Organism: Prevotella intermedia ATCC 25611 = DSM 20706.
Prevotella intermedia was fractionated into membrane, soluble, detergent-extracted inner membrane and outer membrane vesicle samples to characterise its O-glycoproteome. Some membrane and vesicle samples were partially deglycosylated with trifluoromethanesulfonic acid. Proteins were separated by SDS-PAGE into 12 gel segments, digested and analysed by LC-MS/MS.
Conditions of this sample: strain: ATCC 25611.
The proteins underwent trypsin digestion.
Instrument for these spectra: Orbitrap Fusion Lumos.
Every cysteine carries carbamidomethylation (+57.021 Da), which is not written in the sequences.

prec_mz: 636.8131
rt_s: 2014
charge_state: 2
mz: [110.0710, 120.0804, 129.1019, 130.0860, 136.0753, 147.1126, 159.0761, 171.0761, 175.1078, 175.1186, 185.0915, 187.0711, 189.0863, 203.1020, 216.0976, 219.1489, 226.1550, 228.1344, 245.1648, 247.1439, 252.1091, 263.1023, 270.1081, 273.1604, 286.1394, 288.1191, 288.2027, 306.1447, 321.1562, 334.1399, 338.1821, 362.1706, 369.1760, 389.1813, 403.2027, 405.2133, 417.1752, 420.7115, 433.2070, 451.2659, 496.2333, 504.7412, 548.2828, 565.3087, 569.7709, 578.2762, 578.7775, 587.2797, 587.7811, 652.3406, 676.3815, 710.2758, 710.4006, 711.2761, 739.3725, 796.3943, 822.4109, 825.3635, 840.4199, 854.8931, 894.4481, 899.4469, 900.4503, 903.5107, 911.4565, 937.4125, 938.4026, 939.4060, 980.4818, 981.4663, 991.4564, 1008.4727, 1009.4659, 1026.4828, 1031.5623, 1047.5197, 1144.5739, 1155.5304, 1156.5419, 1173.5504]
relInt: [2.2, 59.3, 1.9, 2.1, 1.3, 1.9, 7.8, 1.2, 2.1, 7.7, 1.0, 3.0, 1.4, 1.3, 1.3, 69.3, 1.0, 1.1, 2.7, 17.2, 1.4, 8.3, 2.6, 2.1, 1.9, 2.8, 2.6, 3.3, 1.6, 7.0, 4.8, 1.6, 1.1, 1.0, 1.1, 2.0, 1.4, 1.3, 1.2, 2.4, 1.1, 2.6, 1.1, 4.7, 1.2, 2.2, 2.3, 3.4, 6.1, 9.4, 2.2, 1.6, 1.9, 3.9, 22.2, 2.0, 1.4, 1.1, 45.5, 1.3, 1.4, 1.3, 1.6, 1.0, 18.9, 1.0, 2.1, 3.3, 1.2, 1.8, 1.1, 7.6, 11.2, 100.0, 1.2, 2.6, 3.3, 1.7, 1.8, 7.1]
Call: VFN[Deamidated]ATSSNIYR, near certain, 99%
PTMs: deamidation on N3; Molecular formula: C56H85N15O19; Theoretical neutral mass: 1271.6146 Da; Error: -2.3 ppm; Share of listed intensity explained: 84%; Bonds covered: 10 of 10; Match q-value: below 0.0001; Residues the ladder does not order: none
Interpreted peaks: 120.0804 imm(F), 136.0753 imm(Y), 159.0761 int N[Deamidated]A-CO, 171.0761 int TS-H2O, 175.1186 y1+, 187.0711 int N[Deamidated]A, 189.0863 int TS, 219.1489 a2+, 228.1344 int NI, 247.1439 b2+, 263.1023 int FN[Deamidated], 270.1081 int N[Deamidated]AT-H2O, 288.1191 int N[Deamidated]AT, 321.1562 y2-NH3+, 334.1399 int FN[Deamidated]A, 338.1821 y2+, 362.1706 b3+, 405.2133 a4+, 420.7115 y7++, 433.2070 b4+, 451.2659 y3+, 504.7412 y9-H2O++, 548.2828 y4-NH3+, 565.3087 y4+, 578.2762 y10-H2O++, 578.7775 y10-H2O++ 13C, 587.2797 y10++, 652.3406 y5+, 739.3725 y6+, 822.4109 y7-H2O+, 840.4199 y7+, 911.4565 y8+, 1008.4727 y9-H2O+, 1009.4659 y9-NH3+, 1026.4828 y9+, 1173.5504 y10+